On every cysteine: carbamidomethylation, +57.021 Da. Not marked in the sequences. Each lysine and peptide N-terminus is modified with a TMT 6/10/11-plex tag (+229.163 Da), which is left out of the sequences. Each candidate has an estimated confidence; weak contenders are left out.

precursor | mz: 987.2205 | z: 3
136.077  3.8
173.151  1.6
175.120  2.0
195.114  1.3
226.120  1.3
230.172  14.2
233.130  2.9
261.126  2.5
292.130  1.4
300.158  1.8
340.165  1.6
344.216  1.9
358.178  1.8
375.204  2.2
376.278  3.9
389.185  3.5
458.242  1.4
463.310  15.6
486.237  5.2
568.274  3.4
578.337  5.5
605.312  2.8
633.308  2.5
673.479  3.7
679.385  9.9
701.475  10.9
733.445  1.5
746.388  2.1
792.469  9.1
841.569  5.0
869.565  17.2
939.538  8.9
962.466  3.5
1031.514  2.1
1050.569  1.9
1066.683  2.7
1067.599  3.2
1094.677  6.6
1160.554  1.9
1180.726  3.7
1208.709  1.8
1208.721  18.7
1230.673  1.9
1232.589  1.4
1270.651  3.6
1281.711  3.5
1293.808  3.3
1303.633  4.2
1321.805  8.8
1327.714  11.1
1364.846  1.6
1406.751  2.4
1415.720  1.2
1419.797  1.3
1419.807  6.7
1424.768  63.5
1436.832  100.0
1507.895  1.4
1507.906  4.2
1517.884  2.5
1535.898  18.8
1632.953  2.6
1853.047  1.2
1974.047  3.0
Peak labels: 376.278 -> y1 +K, 463.310 -> y2 +S, 578.337 -> y3 +D, 679.385 -> y4 +T, 792.469 -> y5 +L, 939.538 -> y6 +F, 1067.599 -> y7 +Q, 1327.714 -> y9 +PY, 1424.768 -> y10 +P, 344.216 -> b1 +N, 701.475 -> b2 +K, 869.565 -> b4 +PA, 1094.677 -> b6 +PQ, 1208.721 -> b7 +N, 1321.805 -> b8 +L, 1436.832 -> b9 +D, 1535.898 -> b10 +V, 1632.953 -> b11 +P, 1050.569 -> y7-NH3, 1406.751 -> y10-H2O, 1419.797 -> b9-NH3, 1517.884 -> b10-H2O, 673.479 -> a2, 841.569 -> a4, 1066.683 -> a6, 1180.726 -> a7, 1293.808 -> a8, 1507.906 -> a10, 195.114 -> int(PP), 226.120 -> int(PQ), 233.130 -> int(PY-CO), 261.126 -> int(PY), 292.130 -> int(YQ), 340.165 -> int(PQN), 358.178 -> int(PPY), 389.185 -> int(PYQ), 486.237 -> int(PPYQ), 568.274 -> int(PQNLD), 633.308 -> int(PPYQF), 746.388 -> int(PPYQFL), 136.077 -> imm. Y, 230.172 -> cleaved tag
Candidates:
1. NKPAPQNLDVPPYQFLTDSK [firm]
PTMs: only the fixed ones
Mass error: -0.9 ppm
Bond coverage: 16 of 19
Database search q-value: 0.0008
Protein: Ubiquinol-cytochrome c reductase iron-sulfur subunit (qcrA, Q0K6A5)
Protein's organism: Cupriavidus necator
Measured neutral mass: 2958.640 Da

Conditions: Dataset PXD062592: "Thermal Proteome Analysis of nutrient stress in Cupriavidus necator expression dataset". Species: Cupriavidus necator H16. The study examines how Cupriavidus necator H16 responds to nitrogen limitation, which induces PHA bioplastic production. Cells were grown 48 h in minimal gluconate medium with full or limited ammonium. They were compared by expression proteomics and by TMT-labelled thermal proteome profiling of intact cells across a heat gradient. The sample: strain: H16; material: cells. Protein digestion was performed with trypsin. Spectra from Q Exactive. Multiply charged fragments may be listed at their singly charged m/z, since the data were charge-deconvoluted.